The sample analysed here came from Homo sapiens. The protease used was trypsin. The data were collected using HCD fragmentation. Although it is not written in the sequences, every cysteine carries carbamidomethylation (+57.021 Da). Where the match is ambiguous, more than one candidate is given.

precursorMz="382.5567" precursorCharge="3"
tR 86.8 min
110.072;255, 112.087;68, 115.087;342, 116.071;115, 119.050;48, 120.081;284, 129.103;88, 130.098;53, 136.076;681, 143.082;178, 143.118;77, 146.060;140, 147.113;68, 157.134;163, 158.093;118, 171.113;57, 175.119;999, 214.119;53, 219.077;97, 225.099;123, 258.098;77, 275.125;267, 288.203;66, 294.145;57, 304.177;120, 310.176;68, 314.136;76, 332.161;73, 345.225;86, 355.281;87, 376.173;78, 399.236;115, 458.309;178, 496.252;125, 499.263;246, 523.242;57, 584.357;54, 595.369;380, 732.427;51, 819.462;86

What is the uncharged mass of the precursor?
It comes to 1144.648 Da, via (m/z − 1.00728) × 3.

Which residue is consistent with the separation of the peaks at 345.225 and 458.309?
Gap 113.084: leucine or isoleucine (L/I), residue mass 113.084.

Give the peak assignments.
ion	m/z
y1	175.12
y3	345.23
y4	458.31
y5	595.37
y6	732.43
y7	819.46
b1	143.08
b2	214.12
y1-NH3	158.09
a1	115.09
internal VA-CO	143.12
internal VA	171.11
internal SH	225.10
internal HH	275.13
H immonium	110.07
R-NH3 immonium	112.09

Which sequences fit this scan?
{"[Carbamyl]-VALSHHLVAR": "secure"}

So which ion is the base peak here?
The ion observed at m/z 175.119 is y1. It represents the last residue (R), charge 1+.

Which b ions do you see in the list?
b1 and b2.

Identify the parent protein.
Clustered mitochondria protein homolog (CLUH, O75153), residues 1145 to 1154.